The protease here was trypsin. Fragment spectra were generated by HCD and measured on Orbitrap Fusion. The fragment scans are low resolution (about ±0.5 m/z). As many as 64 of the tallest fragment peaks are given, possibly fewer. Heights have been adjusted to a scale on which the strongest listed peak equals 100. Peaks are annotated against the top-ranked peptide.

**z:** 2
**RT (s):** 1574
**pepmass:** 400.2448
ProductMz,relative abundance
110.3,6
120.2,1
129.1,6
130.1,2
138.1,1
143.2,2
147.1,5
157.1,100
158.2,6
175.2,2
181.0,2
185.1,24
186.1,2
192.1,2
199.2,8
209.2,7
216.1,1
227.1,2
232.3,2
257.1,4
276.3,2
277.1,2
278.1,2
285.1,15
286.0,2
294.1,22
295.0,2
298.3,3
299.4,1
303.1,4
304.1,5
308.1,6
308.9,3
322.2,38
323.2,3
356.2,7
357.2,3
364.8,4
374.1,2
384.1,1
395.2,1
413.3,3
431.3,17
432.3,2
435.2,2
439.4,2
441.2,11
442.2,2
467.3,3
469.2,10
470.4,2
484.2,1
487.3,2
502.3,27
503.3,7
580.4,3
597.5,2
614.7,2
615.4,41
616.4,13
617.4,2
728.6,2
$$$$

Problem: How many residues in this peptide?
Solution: 7 amino acid residues.

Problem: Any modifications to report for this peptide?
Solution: Modifications to report: none.

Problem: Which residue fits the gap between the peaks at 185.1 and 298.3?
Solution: They sit 113.2 apart, and that matches leucine or isoleucine (L/I) (residue mass 113.1).

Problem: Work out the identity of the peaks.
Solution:
- y(1)-H2O+, 129.1
- y(1)+, 147.1
- a(2)+, 157.1
- b(2)+, 185.1
- y(2)-H2O+, 276.3
- y(2)+, 294.1
- b(3)+, 298.3
- y(6)++, 364.8
- y(3)-H2O+, 413.3
- y(3)+, 431.3
- y(3)+ iso1, 432.3
- y(4)+, 502.3
- y(4)+ iso1, 503.3
- y(5)+, 615.4
- y(5)+ iso1, 616.4
- y(6)+, 728.6

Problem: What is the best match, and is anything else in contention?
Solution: ALLAHFK
Probability: 99%

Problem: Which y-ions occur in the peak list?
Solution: y1, y2, y3, y4, y5 and y6.